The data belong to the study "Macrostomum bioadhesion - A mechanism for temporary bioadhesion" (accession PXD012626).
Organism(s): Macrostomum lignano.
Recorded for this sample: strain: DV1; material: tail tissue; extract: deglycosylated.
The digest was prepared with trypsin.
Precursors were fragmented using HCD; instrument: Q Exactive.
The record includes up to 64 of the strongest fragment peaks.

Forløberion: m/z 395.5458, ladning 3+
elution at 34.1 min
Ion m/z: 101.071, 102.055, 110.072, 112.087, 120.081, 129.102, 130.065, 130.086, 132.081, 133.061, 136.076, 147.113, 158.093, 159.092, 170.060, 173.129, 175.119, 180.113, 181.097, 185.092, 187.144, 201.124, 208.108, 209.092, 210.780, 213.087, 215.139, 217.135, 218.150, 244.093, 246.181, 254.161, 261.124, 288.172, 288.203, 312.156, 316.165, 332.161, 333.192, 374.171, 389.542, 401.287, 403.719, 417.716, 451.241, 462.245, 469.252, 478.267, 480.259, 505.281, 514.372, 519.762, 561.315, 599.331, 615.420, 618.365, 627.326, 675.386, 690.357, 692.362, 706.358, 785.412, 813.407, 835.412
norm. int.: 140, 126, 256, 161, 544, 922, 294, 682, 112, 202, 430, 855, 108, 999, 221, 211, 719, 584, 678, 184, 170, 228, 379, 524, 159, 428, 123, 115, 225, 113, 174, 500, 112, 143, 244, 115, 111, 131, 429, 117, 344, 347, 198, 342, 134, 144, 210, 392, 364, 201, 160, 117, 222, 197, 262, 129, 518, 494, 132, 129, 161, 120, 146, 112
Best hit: QPPRPFEWK
Probability correct: 98%
Also possible: none in contention
Mods: none
Chemical formula: C57H81N15O13
Mass error: +1.5 ppm
Intensity explained: 44%
Bonds covered: 4 of 8
Precursor neutral mass: 1183.616 Da
Stretches of unproven order: Q1-P2, P3-R4, P5-E7
Matched peaks: 159.092 imm(W), 129.102 y1-H2O, 147.113 y1, 130.086 y1-NH3, 120.081 imm(F), 209.092 b2-NH3, 627.326 internal PRPFE, 333.192 y2, 208.108 b2-H2O, 480.259 y7^2, 389.542 p-H2O^3, 417.716 b7-H2O^2, 112.087 imm(R-NH3), 706.358 y5, 813.407 internal PRPFEW, 462.245 b4-NH3, 101.071 a1, 102.055 imm(E), 519.762 b8^2, 374.171 internal PFE, 835.412 b7-NH3, 316.165 y2-NH3